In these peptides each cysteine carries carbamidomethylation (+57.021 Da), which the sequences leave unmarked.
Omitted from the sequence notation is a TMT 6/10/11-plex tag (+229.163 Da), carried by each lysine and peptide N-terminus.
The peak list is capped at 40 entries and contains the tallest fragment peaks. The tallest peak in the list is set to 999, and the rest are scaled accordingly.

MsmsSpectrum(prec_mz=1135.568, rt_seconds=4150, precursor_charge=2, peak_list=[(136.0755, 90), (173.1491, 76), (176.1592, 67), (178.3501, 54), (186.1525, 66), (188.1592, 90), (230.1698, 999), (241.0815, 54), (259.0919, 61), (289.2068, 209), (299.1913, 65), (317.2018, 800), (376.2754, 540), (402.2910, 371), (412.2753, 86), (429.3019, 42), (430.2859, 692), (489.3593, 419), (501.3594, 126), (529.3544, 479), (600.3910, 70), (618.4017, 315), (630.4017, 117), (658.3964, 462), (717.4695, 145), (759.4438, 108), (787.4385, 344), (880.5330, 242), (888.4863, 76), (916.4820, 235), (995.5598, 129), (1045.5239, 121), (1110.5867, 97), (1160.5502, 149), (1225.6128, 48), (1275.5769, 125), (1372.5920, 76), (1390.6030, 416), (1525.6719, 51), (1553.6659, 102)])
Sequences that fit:
1) SIVEEEEDDDYVELK: secure, 99%
PTMs: only the fixed ones
Theoretical neutral mass: 2269.1255 Da
Bond coverage: 14 of 14
Protein: Lipopolysaccharide-responsive and beige-like anchor protein (LRBA, P50851)
Residues: 1100-1114
Protein's organism: Homo sapiens
Peak identities: 136.08 [immonium Y]; 230.17 [intact tag]; 241.08 [int EE-18]; 259.09 [int EE]; 289.21 [a_1]; 317.20 [b_1]; 376.28 [y_1]; 402.29 [a_2]; 412.28 [b_2-18]; 430.29 [b_2]; 489.36 [y_2]; 501.36 [a_3]; 529.35 [b_3]; 600.39 [y_3-18]; 618.40 [y_3]; 630.40 [a_4]; 658.40 [b_4]; 717.47 [y_4]; 759.44 [a_5]; 787.44 [b_5]; 880.53 [y_5]; 888.49 [a_6]; 916.48 [b_6]; 995.56 [y_6]; 1045.52 [b_7]; 1110.59 [y_7]; 1160.55 [b_8]; 1225.61 [y_8]; 1275.58 [b_9]; 1372.59 [b_10-18]; 1390.60 [b_10]; 1525.67 [a_11]; 1553.67 [b_11]

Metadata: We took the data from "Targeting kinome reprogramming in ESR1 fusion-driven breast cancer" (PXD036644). Species in the dataset: Homo sapiens and Mus musculus. The digesting enzyme was trypsin. Fragment spectra were generated by HCD and measured on LTQ Orbitrap.